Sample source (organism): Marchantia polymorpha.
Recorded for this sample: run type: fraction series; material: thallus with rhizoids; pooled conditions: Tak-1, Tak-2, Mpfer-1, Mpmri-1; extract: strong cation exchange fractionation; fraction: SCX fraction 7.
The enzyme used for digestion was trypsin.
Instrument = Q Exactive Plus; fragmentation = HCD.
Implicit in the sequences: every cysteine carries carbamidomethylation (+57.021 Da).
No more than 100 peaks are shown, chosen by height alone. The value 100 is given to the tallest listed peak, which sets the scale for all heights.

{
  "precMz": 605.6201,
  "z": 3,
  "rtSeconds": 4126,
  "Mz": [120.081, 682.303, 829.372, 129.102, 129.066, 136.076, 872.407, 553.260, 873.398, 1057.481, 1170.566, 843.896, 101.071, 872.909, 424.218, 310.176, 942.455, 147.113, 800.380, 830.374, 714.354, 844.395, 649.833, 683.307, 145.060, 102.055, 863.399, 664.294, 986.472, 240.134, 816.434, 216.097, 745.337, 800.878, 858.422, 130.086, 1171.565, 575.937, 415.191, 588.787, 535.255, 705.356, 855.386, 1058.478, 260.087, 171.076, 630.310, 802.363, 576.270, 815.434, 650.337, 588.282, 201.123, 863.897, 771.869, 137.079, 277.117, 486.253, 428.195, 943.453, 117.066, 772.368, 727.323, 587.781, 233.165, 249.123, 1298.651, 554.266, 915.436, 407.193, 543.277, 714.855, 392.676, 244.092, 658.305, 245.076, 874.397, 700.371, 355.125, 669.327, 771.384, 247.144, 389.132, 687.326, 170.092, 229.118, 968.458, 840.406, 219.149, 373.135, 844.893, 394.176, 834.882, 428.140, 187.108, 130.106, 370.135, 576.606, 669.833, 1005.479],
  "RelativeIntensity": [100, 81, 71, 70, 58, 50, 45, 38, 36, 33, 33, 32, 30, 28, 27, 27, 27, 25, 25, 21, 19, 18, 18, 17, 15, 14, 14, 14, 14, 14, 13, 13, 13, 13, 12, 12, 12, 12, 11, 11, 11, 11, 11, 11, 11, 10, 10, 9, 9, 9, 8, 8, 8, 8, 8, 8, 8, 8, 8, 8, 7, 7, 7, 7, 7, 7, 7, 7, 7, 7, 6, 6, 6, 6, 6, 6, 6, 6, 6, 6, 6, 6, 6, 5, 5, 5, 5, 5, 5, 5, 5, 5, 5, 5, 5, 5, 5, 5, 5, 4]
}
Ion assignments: 147.113 -> y1 +K, 310.176 -> y2 +Y, 424.218 -> y3 +N, 553.260 -> y4 +E, 682.303 -> y5 +E, 829.372 -> y6 +F, 415.191 -> y6++, 942.455 -> y7 +L, 1057.481 -> y8 +D, 1170.566 -> y9 +L, 1298.651 -> y10 +K, 649.833 -> y10++, 714.354 -> y11++ +E, 771.869 -> y12++ +D, 800.380 -> y13++ +G, 843.896 -> y14++ +S, 872.407 -> y15++ +G, 129.066 -> b2 +AG, 216.097 -> b3 +S, 873.398 -> b9, 986.472 -> b10 +L, 129.102 -> y1-H2O, 130.086 -> y1-NH3, 407.193 -> y3-NH3, 535.255 -> y4-H2O, 664.294 -> y5-H2O, 705.356 -> y11-H2O++, 863.399 -> y15-H2O++, 370.135 -> b5-H2O, 855.386 -> b9-H2O, 428.195 -> b9-H2O++, 968.458 -> b10-H2O, 101.071 -> a2, 117.066 -> int. GS-CO, 145.060 -> int. GS, 201.123 -> int. LD-CO, 229.118 -> int. LD, 244.092 -> int. EN, 245.076 -> int. DE, 249.123 -> int. FE-CO, 260.087 -> int. SGD, 277.117 -> int. FE, 355.125 -> int. EEN-H2O, 373.135 -> int. EEN, 389.132 -> int. SGDE, 486.253 -> int. DEKL, 102.055 -> E immonium, 120.081 -> F immonium, 136.076 -> Y immonium, 130.106 -> y1-H2O M+1, 137.079 -> Y immonium M+1, 554.266 -> y4 M+1, 650.337 -> y10++ M+1, 683.307 -> y5 M+1, 714.855 -> y11++ M+1, 772.368 -> y12++ M+1, 800.878 -> y13++ M+1, 830.374 -> y6 M+1, 844.395 -> y14++ M+1, 844.893 -> y14++ M+2, 863.897 -> y15-H2O++ M+1, 872.909 -> y15++ M+1, 874.397 -> b9 M+1, 943.453 -> y7 M+1, 1058.478 -> y8 M+1, 1171.565 -> y9 M+1
Candidate: AGSGDEKLDLFEENYK
Posterior probability: 99%
Mods: none | Formula: C79H119N19O30 | Calculated monoisotopic mass: 1813.8370 Da | Matched intensity: 84%